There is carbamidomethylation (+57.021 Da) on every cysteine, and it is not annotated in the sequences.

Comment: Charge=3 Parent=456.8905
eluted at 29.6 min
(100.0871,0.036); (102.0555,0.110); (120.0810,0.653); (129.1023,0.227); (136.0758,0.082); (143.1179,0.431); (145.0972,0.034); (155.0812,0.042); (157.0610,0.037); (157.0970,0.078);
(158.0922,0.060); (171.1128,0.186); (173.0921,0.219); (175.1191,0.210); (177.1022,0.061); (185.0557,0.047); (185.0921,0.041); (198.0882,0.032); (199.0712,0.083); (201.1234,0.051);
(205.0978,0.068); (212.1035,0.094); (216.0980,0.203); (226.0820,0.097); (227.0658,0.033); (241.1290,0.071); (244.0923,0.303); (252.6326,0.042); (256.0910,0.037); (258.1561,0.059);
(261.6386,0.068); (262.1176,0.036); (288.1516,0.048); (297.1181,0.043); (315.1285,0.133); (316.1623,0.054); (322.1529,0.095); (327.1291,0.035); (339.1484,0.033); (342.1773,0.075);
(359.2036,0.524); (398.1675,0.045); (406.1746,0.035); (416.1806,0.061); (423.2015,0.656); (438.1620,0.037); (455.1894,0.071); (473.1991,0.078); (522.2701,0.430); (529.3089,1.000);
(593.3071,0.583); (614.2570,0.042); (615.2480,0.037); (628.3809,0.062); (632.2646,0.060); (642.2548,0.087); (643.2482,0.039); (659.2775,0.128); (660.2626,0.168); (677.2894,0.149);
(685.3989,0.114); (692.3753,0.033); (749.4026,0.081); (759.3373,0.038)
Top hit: NEATGFGVAVTM(+15.99)R
Certainty: secure
Lower-ranked matches: -
Elemental formula: C57H93N17O20S
Monoisotopic mass: 1367.6503 Da
Mass error: -0.5 ppm
Matched intensity: 89%
Bonds covered: 11 of 12
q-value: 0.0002
Observed mass: 1367.650 Da
Order taken from the database: N1-E2
Matched peaks:
mz,ion
175.1191,y1
322.1529,y2
423.2015,y3
212.1035,y3++
522.2701,y4
261.6386,y4++
593.3071,y5
692.3753,y6
749.4026,y7
244.0923,b2
315.1285,b3
416.1806,b4
473.1991,b5
677.2894,b7
158.0922,y1-NH3
258.1561,y2-CH4SO
359.2036,y3-CH4SO
406.1746,y3-NH3
252.6326,y4-H2O++
529.3089,y5-CH4SO
288.1516,y5-H2O++
628.3809,y6-CH4SO
685.3989,y7-CH4SO
226.0820,b2-H2O
227.0658,b2-NH3
297.1181,b3-H2O
398.1675,b4-H2O
455.1894,b5-H2O
659.2775,b7-H2O
660.2626,b7-NH3
759.3373,b8-NH3
216.0980,a2
129.1023,int(GV-CO)
143.1179,int(VA-CO)
145.0972,int(AT-CO)
155.0812,int(AT-H2O)
157.0970,int(GV)
171.1128,int(VA)
173.0921,int(AT)
177.1022,int(GF-CO)
201.1234,int(VT)
205.0978,int(GF)
262.1176,int(GFG)
102.0555,E immonium
120.0810,F immonium

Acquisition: Proteolytic enzyme: trypsin. Measured on Q Exactive HF (HCD).